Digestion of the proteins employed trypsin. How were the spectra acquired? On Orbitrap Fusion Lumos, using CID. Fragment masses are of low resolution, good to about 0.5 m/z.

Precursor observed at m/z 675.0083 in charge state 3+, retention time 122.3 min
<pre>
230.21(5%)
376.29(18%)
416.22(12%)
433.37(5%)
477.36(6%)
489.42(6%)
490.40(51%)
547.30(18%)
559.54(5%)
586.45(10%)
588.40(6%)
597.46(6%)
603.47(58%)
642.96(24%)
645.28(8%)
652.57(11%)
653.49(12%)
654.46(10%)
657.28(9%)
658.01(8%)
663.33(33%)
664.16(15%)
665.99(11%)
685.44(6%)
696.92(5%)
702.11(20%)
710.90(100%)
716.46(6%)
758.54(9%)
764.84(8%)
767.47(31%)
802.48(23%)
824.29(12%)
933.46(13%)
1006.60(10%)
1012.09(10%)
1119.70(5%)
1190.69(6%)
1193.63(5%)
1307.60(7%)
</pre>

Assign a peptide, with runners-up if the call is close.
#1 QLC(cam)DNAGFDATNILNK(tmt) - very strong

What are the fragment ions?
376.29 is y1+ | 416.22 is y5++ | 490.40 is y2+ | 559.54 is y8++ | 586.45 is y3-NH3+ | 588.40 is b11-H2O++ | 597.46 is b11++ | 603.47 is y3+ | 645.28 is b12-H2O++ | 652.57 is y10-H2O++ | 685.44 is b6-NH3+ | 696.92 is y11++ | 702.11 is b13-H2O++ or b6+ | 710.90 is b13++ | 716.46 is y4+ | 758.54 is b14-H2O++ | 767.47 is b14++ | 802.48 is y13-H2O++ | 824.29 is b15++ | 1193.63 is b11+ | 1307.60 is b12+

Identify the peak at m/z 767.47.
Peak at m/z 767.47, assigned b14++: the first 14 residues (QLCDNAGFDATNIL), charge 2+.